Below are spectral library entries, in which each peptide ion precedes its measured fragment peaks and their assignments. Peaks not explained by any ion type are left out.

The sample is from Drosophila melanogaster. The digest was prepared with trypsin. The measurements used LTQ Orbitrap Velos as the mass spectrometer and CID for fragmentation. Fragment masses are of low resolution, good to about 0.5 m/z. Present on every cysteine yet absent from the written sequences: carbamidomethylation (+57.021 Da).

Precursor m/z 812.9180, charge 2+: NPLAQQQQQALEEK
307.24 / 1870 b3-H2O
325.27 / 2101 b3
379.23 / 1094 b4-NH3
387.19 / 2144 y3-H2O
396.28 / 1924 b4
507.23 / 900 b5-NH3
518.19 / 1754 y4
519.36 / 682 y4 isotope
524.32 / 1159 b5
589.25 / 2959 y5
635.22 / 895 b6-NH3
650.97 / 726 y11++
652.32 / 1118 b6
699.30 / 1235 y6-H2O
707.28 / 1298 y12++
717.32 / 1721 y6
756.07 / 10000 y13++
763.39 / 886 b7-NH3
780.40 / 1667 b7
828.35 / 1460 y7-NH3
845.38 / 2234 y7
908.34 / 1305 b8
956.44 / 1530 y8-NH3
973.42 / 4155 y8
974.29 / 1493 y8 isotope
1036.47 / 901 b9
1037.47 / 730 b9 isotope
1083.53 / 678 y9-H2O
1084.46 / 1959 y9-NH3
1085.52 / 811 y9-NH3 isotope
1090.37 / 784 b10-NH3
1101.42 / 4939 y9
1102.47 / 2683 y9 isotope
1107.45 / 1653 b10
1108.54 / 776 b10 isotope
1203.55 / 1104 b11-NH3
1212.54 / 1847 y10-NH3
1213.60 / 963 y10-NH3 isotope
1220.63 / 1368 b11
1221.61 / 990 b11 isotope
1229.49 / 5674 y10
1230.53 / 3262 y10 isotope
1300.51 / 7744 y11
1301.54 / 4521 y11 isotope
1349.61 / 1049 b12
1350.69 / 923 b12 isotope
1413.62 / 876 y12
1478.67 / 687 b13
Posterior probability: 99%